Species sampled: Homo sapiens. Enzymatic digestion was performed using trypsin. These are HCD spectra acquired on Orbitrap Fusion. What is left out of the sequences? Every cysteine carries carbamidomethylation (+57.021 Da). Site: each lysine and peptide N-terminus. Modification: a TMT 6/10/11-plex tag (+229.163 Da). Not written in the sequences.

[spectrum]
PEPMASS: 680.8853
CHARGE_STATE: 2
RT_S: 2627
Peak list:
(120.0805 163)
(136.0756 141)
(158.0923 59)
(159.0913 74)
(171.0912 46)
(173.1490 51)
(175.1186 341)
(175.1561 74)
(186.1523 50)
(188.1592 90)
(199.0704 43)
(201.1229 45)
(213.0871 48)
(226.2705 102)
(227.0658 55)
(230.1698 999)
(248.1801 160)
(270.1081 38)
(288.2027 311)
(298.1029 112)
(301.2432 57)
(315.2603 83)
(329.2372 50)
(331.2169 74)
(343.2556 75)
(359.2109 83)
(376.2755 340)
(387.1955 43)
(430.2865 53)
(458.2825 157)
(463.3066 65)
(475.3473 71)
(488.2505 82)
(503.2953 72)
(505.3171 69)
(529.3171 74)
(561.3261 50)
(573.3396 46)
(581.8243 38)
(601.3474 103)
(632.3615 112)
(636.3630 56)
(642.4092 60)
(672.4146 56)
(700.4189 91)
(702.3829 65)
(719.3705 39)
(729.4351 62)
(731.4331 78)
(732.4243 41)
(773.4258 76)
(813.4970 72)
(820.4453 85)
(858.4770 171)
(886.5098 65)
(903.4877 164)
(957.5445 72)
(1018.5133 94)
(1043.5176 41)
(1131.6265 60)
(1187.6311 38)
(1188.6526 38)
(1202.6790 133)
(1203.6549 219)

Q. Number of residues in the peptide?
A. The peptide has 10 residues.

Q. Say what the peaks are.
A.
- 175.1186: y1 +R
- 503.2953: y4 +VTQ
- 719.3705: y6 +SE
- 903.4877: y8 +AL
- 1018.5133: y9 +D
- 343.2556: b1 +I
- 458.2825: b2 +D
- 529.3171: b3 +A
- 642.4092: b4 +L
- 729.4351: b5 +S
- 858.4770: b6 +E
- 957.5445: b7 +V
- 158.0923: y1-NH3
- 387.1955: y3-NH3
- 315.2603: a1
- 430.2865: a2
- 230.1698: intact tag

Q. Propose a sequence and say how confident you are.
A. IDALSEVTQR [near certain]

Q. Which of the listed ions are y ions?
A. y1, y4, y6, y8 and y9.

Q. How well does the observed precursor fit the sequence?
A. By calculation the m/z is 680.8853, which means an error of 0.0 ppm.

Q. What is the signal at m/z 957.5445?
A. m/z 957.5445 is labelled b7, which refers to the first 7 residues (IDALSEV), charge 1+.

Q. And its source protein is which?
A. Kelch repeat and BTB domain-containing protein 2 (KBTBD2, Q8IY47), residues 222 to 231.